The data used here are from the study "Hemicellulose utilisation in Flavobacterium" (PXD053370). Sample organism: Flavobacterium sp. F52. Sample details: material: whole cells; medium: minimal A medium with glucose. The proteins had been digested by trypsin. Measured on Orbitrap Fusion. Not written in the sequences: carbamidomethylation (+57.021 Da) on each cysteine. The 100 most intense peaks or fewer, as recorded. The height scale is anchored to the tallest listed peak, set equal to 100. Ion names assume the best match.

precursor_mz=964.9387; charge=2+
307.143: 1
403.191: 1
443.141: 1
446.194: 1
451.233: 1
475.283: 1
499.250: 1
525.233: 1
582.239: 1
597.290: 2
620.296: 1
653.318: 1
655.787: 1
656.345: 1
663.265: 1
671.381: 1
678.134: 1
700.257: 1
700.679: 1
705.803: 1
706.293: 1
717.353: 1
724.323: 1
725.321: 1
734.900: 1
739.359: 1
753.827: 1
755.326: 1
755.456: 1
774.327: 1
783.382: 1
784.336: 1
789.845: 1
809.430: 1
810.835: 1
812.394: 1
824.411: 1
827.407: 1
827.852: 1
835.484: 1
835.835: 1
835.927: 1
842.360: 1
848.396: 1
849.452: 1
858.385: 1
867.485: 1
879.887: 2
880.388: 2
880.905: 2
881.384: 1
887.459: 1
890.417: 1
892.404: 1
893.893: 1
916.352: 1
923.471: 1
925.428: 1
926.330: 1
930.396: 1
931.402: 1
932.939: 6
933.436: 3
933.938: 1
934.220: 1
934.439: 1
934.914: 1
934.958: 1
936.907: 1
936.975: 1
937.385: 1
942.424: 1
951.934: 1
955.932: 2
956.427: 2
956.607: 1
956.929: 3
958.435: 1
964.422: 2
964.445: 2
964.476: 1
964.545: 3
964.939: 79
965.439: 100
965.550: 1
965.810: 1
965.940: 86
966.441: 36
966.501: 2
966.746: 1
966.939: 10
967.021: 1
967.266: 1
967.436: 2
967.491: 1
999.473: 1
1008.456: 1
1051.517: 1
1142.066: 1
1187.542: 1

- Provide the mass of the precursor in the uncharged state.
  Evaluating 2 × (m/z − 1.00728) gives 1927.863 Da.

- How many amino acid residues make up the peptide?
  Residue count: 16.

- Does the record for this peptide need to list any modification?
  Yes, the following: oxidation on M10.

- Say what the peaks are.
  - 307.143: y2
- 930.396: y7
- 1187.542: y9
- 879.887: y14^2
- 499.250: b5
- 999.473: b9
- 755.326: b13^2
- 724.323: b7-H2O
- 932.939: prec-CH4SO^2
- 955.932: prec-H2O^2
- 964.939: prec^2
- 880.388: y14^2 13C
- 931.402: y7 13C
- 933.436: prec-CH4SO^2 13C
- 933.938: prec-CH4SO^2 13C2
- 934.439: prec-CH4SO^2 13C3
- 956.427: prec-H2O^2 13C
- 956.929: prec-H2O^2 13C2
- 965.439: prec^2 13C
- 965.940: prec^2 13C2
- 966.441: prec^2 13C3

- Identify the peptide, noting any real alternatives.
  1. AVNVDNEKEM(ox)YEAICK 0.99